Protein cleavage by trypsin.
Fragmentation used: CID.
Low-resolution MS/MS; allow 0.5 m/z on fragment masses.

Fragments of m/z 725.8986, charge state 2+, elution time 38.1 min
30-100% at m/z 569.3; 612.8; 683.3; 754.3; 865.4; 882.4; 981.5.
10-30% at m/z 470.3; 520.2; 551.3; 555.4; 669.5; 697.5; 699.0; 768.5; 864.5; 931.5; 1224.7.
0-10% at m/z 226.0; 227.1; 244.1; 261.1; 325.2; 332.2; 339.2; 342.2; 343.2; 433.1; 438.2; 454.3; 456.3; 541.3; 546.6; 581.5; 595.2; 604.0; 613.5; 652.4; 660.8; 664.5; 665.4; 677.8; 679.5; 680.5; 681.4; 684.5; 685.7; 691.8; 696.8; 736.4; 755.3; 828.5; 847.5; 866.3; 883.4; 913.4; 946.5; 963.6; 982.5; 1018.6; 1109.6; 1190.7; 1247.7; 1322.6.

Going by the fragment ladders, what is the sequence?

A precursor at m/z 725.8986 with charge 2+ means a neutral mass of 1449.783 Da.

y series, C-terminal end first, starting from the mass of water plus a proton (19.018):
y 261.1: +242.1 = a mass that would fit E + L/I, or K/Q + N
y 332.2: +71.1 = A
y 433.1: +100.9 = T
y 520.2: +87.1 = S
y 683.3: +163.1 = Y
y 754.3: +71.0 = A
y 882.4: +128.1 = K/Q
y 981.5: +99.1 = V
y 1109.6: +128.1 = K/Q
y 1224.7: +115.1 = D
Spacing between the final y ion and MH+: 226.1 = a mass that would fit E + P, or L/I + L/I

b series read N-terminus first; origin at a proton (1.007):
b 342.2: +341.2 = a gap that this step does not resolve
b 470.3: +128.1 = K/Q
b 569.3: +99.0 = V
b 697.5: +128.2 = K/Q
b 768.5: +71.0 = A
b 931.5: +163.0 = Y
b 1018.6: +87.1 = S
b 1190.7: +172.1 = a mass that would fit A + T, or D + G
b 1247.7: +57.0 = G
From the end of the b ladder to the whole peptide (MH+, less water): 185.1 = a mass that would fit A + N, or G + K/Q

Putting the steps together: {226.1}D(K/Q)V(K/Q)AYSTAG{185.1}. This is not a full sequence.

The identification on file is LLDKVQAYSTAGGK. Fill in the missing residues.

- LL: calculated 226.168, observed 226.1
- GK: calculated 185.116, observed 185.1
Its calculated mass is 1449.783 Da, and the precursor gives 1449.783.

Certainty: almost certain
Identified fragments: y3-NH3 = 244.1, y3 = 261.1, y4 = 332.2, b3 = 342.2, y5 = 433.1, b4 = 470.3, y6 = 520.2, a5 = 541.3, b5-H2O = 551.3, y11++ = 555.4, b5 = 569.3, y12++ = 612.8, y13++ or a6 = 669.5, b6-H2O = 679.5, b6-NH3 = 680.5, b6-NH3 iso1 = 681.4, y7 = 683.3, y7 iso1 = 684.5, b6 = 697.5, y8-H2O = 736.4, y8 = 754.3, y8 iso1 = 755.3, b7 = 768.5, y9-NH3 = 865.4, y9-NH3 iso1 = 866.3, y9 = 882.4, y9 iso1 = 883.4, b8 = 931.5, y10 = 981.5, y10 iso1 = 982.5, b9 = 1018.6, y11 = 1109.6, b11 = 1190.7, y12 = 1224.7, b12 = 1247.7